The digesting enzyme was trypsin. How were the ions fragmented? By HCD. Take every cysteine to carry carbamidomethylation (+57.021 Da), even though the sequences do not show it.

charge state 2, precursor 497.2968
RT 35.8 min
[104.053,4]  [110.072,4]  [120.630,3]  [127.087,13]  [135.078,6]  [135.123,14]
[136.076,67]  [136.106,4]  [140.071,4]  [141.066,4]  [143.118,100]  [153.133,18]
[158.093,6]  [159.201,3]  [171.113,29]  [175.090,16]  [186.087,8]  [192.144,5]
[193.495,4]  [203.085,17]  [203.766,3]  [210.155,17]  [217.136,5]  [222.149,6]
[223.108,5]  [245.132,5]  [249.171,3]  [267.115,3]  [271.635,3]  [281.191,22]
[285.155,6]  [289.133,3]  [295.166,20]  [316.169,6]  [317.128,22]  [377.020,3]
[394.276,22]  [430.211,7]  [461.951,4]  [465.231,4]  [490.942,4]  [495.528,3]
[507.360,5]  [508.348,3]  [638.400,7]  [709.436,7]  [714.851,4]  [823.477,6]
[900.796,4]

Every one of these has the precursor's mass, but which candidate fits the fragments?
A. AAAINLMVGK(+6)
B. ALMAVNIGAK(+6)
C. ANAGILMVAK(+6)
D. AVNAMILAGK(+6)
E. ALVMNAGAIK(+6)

D. Matching b and y ions: 2 for A, 4 for B, 2 for C, 10 for D and 2 for E.

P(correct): 99%
Peak labels:
143.118 a2
171.113 b2
317.128 NAM internal
281.191 y3
394.276 y4
153.133 y1
210.155 y2
203.085 AM internal
175.090 AM-CO internal
135.123 y1-H2O
186.087 NA internal
430.211 NAMI internal
638.400 y6
709.436 y7
285.155 b3
316.169 AMI internal
158.093 NA-CO internal
823.477 y8
245.132 MI internal
507.360 y5
217.136 MI-CO internal
192.144 y2-H2O
104.053 immonium M
136.106 y1-NH3